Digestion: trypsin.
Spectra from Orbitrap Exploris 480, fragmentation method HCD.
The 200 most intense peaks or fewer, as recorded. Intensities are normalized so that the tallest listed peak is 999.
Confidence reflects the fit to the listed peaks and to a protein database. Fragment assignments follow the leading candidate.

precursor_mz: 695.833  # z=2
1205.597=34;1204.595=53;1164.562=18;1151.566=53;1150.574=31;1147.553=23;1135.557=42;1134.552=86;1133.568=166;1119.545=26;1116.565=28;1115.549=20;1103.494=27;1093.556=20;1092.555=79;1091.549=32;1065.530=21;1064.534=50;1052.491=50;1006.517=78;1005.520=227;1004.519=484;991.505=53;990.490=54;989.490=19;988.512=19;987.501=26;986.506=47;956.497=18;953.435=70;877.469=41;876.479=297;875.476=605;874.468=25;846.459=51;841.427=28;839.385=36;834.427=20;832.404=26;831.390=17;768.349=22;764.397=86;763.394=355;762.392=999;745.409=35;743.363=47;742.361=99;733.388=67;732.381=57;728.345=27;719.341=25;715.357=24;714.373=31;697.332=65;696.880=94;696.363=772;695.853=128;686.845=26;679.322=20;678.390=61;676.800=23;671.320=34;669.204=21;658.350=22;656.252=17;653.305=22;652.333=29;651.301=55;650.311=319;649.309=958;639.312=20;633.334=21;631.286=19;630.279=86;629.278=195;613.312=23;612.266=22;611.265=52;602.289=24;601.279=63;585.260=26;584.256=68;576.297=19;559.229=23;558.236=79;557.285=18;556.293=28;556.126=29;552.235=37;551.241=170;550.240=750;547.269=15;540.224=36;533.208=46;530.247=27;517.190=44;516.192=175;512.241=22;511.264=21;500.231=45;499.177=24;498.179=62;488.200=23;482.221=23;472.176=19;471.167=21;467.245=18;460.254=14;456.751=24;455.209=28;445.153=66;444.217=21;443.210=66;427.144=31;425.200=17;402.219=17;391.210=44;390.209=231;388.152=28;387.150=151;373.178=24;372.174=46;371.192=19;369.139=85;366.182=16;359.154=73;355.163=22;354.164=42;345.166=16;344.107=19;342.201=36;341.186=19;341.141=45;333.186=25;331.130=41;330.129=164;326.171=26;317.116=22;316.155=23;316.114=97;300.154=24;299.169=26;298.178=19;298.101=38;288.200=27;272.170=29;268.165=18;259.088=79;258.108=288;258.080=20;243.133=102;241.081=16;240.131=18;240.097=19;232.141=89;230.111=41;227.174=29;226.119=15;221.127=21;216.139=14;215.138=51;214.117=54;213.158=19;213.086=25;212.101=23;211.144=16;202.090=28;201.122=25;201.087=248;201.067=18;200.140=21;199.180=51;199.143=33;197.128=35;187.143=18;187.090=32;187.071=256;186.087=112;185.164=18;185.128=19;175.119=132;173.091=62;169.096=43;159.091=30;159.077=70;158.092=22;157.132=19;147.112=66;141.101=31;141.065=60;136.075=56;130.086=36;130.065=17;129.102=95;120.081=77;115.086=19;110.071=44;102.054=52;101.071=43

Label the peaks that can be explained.
175.119 is y1 +R; 232.141 is y2 +G; 333.186 is y3 +T; 390.209 is y4 +G; 550.240 is y5 +C(cam); 649.309 is y6 +V; 762.392 is y7 +L; 875.476 is y8 +L; 1004.519 is y9 +E; 1133.568 is y10 +E; 1204.595 is y11 +A; 187.071 is b2 +AD; 258.108 is b3 +A; 387.150 is b4 +E; 516.192 is b5 +E; 629.278 is b6 +L; 742.361 is b7 +L; 841.427 is b8 +V; 158.092 is y1-NH3; 533.208 is y5-NH3; 316.155 is y6-H2O++; 986.506 is y9-H2O; 1115.549 is y10-H2O; 240.097 is b3-H2O; 369.139 is b4-H2O; 498.179 is b5-H2O; 611.265 is b6-H2O; 159.077 is a2; 230.111 is a3; 359.154 is a4; 488.200 is a5; 601.279 is a6; 173.091 is AE-CO internal; 185.164 is LV-CO internal; 199.180 is LL-CO internal; 201.087 is AE internal; 213.158 is LV internal; 215.138 is EL-CO internal; 227.174 is LL internal; 243.133 is EL internal; 298.101 is DAE-H2O internal; 316.114 is DAE internal; 330.129 is AEE internal; 354.164 is EEL-H2O internal; 372.174 is EEL internal; 443.210 is AEEL internal; 445.153 is DAEE internal; 102.054 is imm(E); 202.090 is AE internal M+1; 216.139 is EL-CO internal M+1; 317.116 is DAE internal M+1; 331.130 is AEE internal M+1; 373.178 is EEL internal M+1; 388.152 is b4 M+1; 391.210 is y4 M+1; 444.217 is AEEL internal M+1; 499.177 is b5-H2O M+1; 551.241 is y5 M+1; 612.266 is b6-H2O M+1; 630.279 is b6 M+1; 631.286 is b6 M+2; 650.311 is y6 M+1; 743.363 is b7 M+1; 763.394 is y7 M+1; 764.397 is y7 M+2; 876.479 is y8 M+1; 987.501 is y9-H2O M+1; 988.512 is y9-H2O M+2; 1005.520 is y9 M+1; 1006.517 is y9 M+2; 1205.597 is y11 M+1

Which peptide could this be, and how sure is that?
1. ADAEELLVC(cam)GTGR (confidence 99%)

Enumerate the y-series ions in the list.
y1, y2, y3, y4, y5, y6, y7, y8, y9, y10 and y11.

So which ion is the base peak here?
The ion y7 gives the peak at m/z 762.392; it corresponds to the last 7 residues (LVCGTGR), charge 1+.

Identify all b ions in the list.
b2, b3, b4, b5, b6, b7 and b8.

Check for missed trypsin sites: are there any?
Missed cleavages: none.